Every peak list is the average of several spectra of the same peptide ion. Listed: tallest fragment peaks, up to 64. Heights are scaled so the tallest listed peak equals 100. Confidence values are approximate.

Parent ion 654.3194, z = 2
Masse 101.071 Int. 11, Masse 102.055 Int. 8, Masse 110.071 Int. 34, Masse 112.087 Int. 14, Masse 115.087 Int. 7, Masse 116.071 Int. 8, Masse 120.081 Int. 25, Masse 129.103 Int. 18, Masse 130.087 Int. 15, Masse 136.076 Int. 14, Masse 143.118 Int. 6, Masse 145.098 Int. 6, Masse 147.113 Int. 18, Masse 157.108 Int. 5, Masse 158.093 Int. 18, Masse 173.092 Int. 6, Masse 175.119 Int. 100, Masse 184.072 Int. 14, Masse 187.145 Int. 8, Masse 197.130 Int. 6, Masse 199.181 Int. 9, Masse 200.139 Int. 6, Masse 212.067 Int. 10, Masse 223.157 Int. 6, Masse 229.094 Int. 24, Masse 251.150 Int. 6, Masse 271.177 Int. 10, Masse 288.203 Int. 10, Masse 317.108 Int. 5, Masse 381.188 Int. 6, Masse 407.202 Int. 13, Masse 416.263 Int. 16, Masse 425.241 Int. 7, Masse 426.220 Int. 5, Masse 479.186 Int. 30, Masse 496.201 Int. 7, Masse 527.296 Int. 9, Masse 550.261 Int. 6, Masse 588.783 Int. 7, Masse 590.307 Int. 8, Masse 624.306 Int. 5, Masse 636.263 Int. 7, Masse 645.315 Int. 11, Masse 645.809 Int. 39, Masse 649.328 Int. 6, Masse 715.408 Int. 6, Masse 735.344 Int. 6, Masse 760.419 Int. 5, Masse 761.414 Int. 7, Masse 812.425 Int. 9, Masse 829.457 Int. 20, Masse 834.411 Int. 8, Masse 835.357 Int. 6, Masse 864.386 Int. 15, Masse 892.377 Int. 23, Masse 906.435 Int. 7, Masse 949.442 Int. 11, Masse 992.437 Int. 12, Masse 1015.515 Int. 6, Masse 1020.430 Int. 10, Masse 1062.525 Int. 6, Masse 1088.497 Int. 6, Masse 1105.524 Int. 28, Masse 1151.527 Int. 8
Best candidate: NNLDNAVEQLR plus a sodium ion in place of a proton (+21.982 Da), site not determined
P(correct): 99%
Could also be: none
Protein match: Outer membrane protein TolC (tolC, P02930); Location: 195-205
Labelled peaks:
Masse 101.071 Int. 11 [Q immonium], Masse 102.055 Int. 8 [E immonium], Masse 110.071 Int. 34 [?], Masse 112.087 Int. 14 [R-NH3 immonium], Masse 115.087 Int. 7 [?], Masse 116.071 Int. 8 [?], Masse 120.081 Int. 25 [?], Masse 129.103 Int. 18 [?], Masse 130.087 Int. 15 [?], Masse 136.076 Int. 14 [?], Masse 143.118 Int. 6 [?], Masse 145.098 Int. 6 [?], Masse 147.113 Int. 18 [?], Masse 157.108 Int. 5 [y1-H2O], Masse 158.093 Int. 18 [y1-NH3], Masse 173.092 Int. 6 [?], Masse 175.119 Int. 100 [y1], Masse 184.072 Int. 14 [?], Masse 187.145 Int. 8 [?], Masse 197.130 Int. 6 [?], Masse 199.181 Int. 9 [?], Masse 200.139 Int. 6 [?], Masse 212.067 Int. 10 [b2-NH3], Masse 223.157 Int. 6 [?], Masse 229.094 Int. 24 [b2], Masse 251.150 Int. 6 [?], Masse 271.177 Int. 10 [y2-NH3], Masse 288.203 Int. 10 [y2], Masse 317.108 Int. 5 [?], Masse 381.188 Int. 6 [?], Masse 407.202 Int. 13 [?], Masse 416.263 Int. 16 [y3], Masse 425.241 Int. 7 [?], Masse 426.220 Int. 5 [?], Masse 479.186 Int. 30 [b4], Masse 496.201 Int. 7 [?], Masse 527.296 Int. 9 [y4-H2O], Masse 550.261 Int. 6 [?], Masse 588.783 Int. 7 [y10-NH3 2+], Masse 590.307 Int. 8 [?], Masse 624.306 Int. 5 [?], Masse 636.263 Int. 7 [?], Masse 645.315 Int. 11 [precursor-H2O 2+], Masse 645.809 Int. 39 [precursor-NH3 2+], Masse 649.328 Int. 6 [?], Masse 715.408 Int. 6 [y6], Masse 735.344 Int. 6 [?], Masse 760.419 Int. 5 [?], Masse 761.414 Int. 7 [?], Masse 812.425 Int. 9 [y7-NH3], Masse 829.457 Int. 20 [y7], Masse 834.411 Int. 8 [?], Masse 835.357 Int. 6 [?], Masse 864.386 Int. 15 [a8], Masse 892.377 Int. 23 [b8], Masse 906.435 Int. 7 [?], Masse 949.442 Int. 11 [y8-NH3], Masse 992.437 Int. 12 [a9], Masse 1015.515 Int. 6 [?], Masse 1020.430 Int. 10 [b9], Masse 1062.525 Int. 6 [y9-NH3], Masse 1088.497 Int. 6 [?], Masse 1105.524 Int. 28 [?], Masse 1151.527 Int. 8 [?]

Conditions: The sample was obtained from Escherichia coli. Fragmentation was carried out by HCD.